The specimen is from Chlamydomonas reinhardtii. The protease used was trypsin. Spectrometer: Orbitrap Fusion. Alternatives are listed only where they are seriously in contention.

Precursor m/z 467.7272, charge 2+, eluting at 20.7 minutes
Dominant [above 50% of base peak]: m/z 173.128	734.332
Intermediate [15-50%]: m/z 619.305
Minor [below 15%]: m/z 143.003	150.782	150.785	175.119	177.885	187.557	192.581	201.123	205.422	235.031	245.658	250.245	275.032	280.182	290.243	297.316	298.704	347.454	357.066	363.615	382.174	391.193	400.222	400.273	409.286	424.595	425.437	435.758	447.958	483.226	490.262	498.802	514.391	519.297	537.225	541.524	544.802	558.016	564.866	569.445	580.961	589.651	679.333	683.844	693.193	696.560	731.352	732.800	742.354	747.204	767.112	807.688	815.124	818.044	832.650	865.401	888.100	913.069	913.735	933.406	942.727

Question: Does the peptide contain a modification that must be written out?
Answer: No modifications to list.

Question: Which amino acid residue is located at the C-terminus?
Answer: R, arginine.

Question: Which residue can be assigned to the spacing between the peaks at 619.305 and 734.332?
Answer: The residue matching the gap of 115.027 is aspartate (D), residue mass 115.027.

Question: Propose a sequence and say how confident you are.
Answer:
* TVDEVSER [0.99]

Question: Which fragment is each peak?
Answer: a2 173.128, y1 175.119, b2 201.123, y3 391.193, y4 490.262, y5 619.305, y6 734.332

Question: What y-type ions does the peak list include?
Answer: y1, y3, y4, y5 and y6.

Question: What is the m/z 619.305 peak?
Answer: Ion: y5. m/z: 619.305. Corresponds to the last 5 residues (EVSER), charge 1+.

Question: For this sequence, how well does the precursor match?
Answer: Theory gives m/z 467.7274; the error is then -0.5 ppm.